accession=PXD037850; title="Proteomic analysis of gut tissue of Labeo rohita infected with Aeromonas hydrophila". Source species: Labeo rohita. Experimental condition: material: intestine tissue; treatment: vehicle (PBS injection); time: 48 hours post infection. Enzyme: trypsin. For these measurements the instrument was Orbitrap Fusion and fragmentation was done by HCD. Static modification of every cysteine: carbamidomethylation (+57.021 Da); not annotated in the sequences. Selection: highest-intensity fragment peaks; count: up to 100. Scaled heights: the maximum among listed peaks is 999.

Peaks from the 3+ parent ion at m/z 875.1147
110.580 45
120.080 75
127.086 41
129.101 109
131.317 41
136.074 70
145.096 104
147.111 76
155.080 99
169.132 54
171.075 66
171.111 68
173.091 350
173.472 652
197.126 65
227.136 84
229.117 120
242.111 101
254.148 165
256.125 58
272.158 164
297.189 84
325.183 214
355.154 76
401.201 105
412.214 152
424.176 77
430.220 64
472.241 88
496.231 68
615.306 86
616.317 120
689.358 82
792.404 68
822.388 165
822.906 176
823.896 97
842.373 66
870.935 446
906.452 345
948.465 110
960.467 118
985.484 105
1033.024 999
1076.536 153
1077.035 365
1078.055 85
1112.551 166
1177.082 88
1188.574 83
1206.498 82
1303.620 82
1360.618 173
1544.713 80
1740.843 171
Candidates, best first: {"TAVEASPGVAPVALGDVEARPEDASSK": "probable"}
Modified residues: none
Bonds covered: 11 of 26
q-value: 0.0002
Neutral mass: 2622.322 Da
Ions assigned:
147.111  y1
960.467  y9
1188.574  y11
1360.618  y13
1740.843  y17
870.935  y17^2
906.452  y18^2
1033.024  y21^2
1076.536  y22^2
173.091  b2
272.158  b3
401.201  b4
472.241  b5
129.101  y1-H2O
155.080  b2-H2O
254.148  b3-H2O
145.096  a2
169.132  internal PV-CO
171.111  internal AV
197.126  internal PV
229.117  internal VE
242.111  internal SPG
256.125  internal ASP
325.183  internal PGVA
1077.035  y22^2 iso1